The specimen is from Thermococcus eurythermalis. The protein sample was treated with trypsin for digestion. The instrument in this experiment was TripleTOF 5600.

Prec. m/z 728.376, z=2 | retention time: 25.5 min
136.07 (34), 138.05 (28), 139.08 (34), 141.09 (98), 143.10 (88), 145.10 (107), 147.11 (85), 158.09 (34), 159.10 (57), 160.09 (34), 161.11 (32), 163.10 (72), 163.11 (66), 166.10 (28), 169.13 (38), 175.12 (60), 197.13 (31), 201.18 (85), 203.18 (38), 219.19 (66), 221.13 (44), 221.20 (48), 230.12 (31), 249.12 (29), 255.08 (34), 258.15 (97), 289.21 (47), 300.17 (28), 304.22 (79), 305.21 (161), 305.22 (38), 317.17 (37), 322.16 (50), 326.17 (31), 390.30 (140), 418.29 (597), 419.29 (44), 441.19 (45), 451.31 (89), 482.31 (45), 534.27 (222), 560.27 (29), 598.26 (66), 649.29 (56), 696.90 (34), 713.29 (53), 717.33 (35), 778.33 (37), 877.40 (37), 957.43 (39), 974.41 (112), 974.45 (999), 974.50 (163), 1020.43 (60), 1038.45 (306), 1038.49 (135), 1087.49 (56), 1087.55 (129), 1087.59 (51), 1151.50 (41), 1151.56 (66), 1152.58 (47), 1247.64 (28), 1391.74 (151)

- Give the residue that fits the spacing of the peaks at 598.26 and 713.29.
  The peaks are 115.03 apart, matching aspartate (D) with residue mass 115.03.

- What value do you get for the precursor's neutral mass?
  M = (m/z − 1.00728) × 2 = 1454.737 Da.

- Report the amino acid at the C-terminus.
  Residue: arginine (R).

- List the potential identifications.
    (itraq8)-IPVEDFEM(ox)R - 0.98

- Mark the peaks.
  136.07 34 unassigned
138.05 28 unassigned
139.08 34 unassigned
141.09 98 unassigned
143.10 88 unassigned
145.10 107 unassigned
147.11 85 unassigned
158.09 34 unassigned
159.10 57 unassigned
160.09 34 unassigned
161.11 32 unassigned
163.10 72 unassigned
163.11 66 unassigned
166.10 28 unassigned
169.13 38 unassigned
175.12 60 y1
197.13 31 unassigned
201.18 85 unassigned
203.18 38 unassigned
219.19 66 unassigned
221.13 44 unassigned
221.20 48 unassigned
230.12 31 unassigned
249.12 29 unassigned
255.08 34 unassigned
258.15 97 y2-CH4SO
289.21 47 unassigned
300.17 28 unassigned
304.22 79 unassigned
305.21 161 unassigned
305.22 38 unassigned
317.17 37 unassigned
322.16 50 y2
326.17 31 int. PVE
390.30 140 a1
418.29 597 b1
419.29 44 unassigned
441.19 45 int. PVED
451.31 89 unassigned
482.31 45 unassigned
534.27 222 y4-CH4SO
560.27 29 unassigned
598.26 66 y4
649.29 56 y5-CH4SO
696.90 34 unassigned
713.29 53 y5
717.33 35 unassigned
778.33 37 y6-CH4SO
877.40 37 y7-CH4SO
957.43 39 unassigned
974.41 112 unassigned
974.45 999 y8-CH4SO
974.50 163 unassigned
1020.43 60 y8-H2O
1038.45 306 y8
1038.49 135 unassigned
1087.49 56 unassigned
1087.55 129 unassigned
1087.59 51 unassigned
1151.50 41 unassigned
1151.56 66 unassigned
1152.58 47 unassigned
1247.64 28 unassigned
1391.74 151 unassigned

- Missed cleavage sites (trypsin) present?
  Missed sites: 0.

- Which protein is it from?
  Small ribosomal subunit protein uS2 (rps2, A0A097QTI8), residues 189 to 197.

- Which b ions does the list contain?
  b1.

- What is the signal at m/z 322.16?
  For m/z 322.16, the assignment is y2: the last 2 residues (MR), charge 1+.